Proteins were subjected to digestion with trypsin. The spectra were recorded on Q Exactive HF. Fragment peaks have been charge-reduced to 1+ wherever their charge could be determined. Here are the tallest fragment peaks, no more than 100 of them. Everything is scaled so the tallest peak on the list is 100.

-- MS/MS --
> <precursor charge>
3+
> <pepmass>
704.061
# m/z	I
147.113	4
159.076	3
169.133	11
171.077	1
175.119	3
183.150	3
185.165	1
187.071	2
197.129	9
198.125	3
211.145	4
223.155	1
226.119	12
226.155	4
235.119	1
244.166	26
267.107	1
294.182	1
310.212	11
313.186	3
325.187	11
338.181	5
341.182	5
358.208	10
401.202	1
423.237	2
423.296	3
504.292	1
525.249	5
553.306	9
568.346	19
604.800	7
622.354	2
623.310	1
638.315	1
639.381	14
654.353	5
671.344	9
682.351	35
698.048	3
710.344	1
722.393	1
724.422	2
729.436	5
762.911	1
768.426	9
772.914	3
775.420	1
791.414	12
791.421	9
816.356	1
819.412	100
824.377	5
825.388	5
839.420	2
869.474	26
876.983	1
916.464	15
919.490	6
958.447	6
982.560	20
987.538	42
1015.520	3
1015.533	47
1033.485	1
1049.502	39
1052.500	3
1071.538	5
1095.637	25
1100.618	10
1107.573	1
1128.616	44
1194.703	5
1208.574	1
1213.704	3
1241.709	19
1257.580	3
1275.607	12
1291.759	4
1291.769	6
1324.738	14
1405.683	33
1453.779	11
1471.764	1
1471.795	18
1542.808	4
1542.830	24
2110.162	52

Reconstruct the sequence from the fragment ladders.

The neutral mass is 2109.161 Da for the 3+ precursor at m/z 704.061.

y series, read from the C-terminus, starting from water plus a proton (19.018):
y1 147.113: +128.095 = K
y2 244.166: +97.053 = P
y3 358.208: +114.042 = N
y5 568.346: +210.138 = a gap, perhaps L/I + P
y6 639.381: +71.035 = A
y7 768.426: +129.045 = E
y8 869.474: +101.048 = T
y9 982.560: +113.086 = L/I
y10 1095.637: +113.077 = L/I
y11 1194.703: +99.066 = V
y12 1291.759: +97.056 = P
Delta mass, final y ion to intact peptide (MH+): 818.41 = a stretch that the mass alone does not identify

b ladder (N-terminus first), start = proton (1.007):
b ion 553.306: +552.299 = a stretch that the mass alone does not identify
b ion 682.351: +129.045 = E
b ion 819.412: +137.061 = H
b ion 916.464: +97.052 = P
b ion 1015.533: +99.069 = V
b ion 1128.616: +113.083 = L/I
b ion 1241.709: +113.093 = L/I
b ion 1471.795: +230.086 = a gap, perhaps E + T
b ion 1542.830: +71.035 = A

From these steps alone: <552.299>EHPVLLTEA<210.138>NPK. L is written for L/I.

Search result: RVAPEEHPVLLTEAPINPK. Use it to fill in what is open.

552.299 Da is RVAPE, whose residues add up to 552.302.
210.138 Da is PI, whose residues add up to 210.137.
Its calculated mass is 2109.158 Da, and the precursor gives 2109.161.

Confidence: near certain, 99%
Annotated peaks: 819.41 b7; 2110.16 prec; 1015.53 b9; 1128.62 b10; 987.54 a9; 682.35 b6; 244.17 y2; 869.47 y8; 1095.64 y10; 1542.83 b14; 982.56 y9; 1241.71 b11; 568.35 y5; 1471.80 b13; 916.46 b8; 1324.74 b12-H2O; 639.38 y6; 791.41 a7; 310.21 internal PVL; 1453.78 b13-H2O; 169.13 internal PV-CO; 325.19 internal PIN; 1100.62 a10; 358.21 y3; 197.13 internal PV; 768.43 y7; 553.31 b5; 919.49 y17-NH3^2; 654.35 a6; 341.18 y3-NH3; 1194.70 y11; 147.11 y1; 1291.76 y12; 226.16 y2-H2O; 211.15 internal PI; 183.15 internal PI-CO; 423.30 internal PVLL; 1213.70 a11; 622.35 y6-NH3; 267.11 internal EH; 876.98 b16^2; 762.91 b14-H2O^2; 401.20 b7-H2O^2; 235.12 internal HP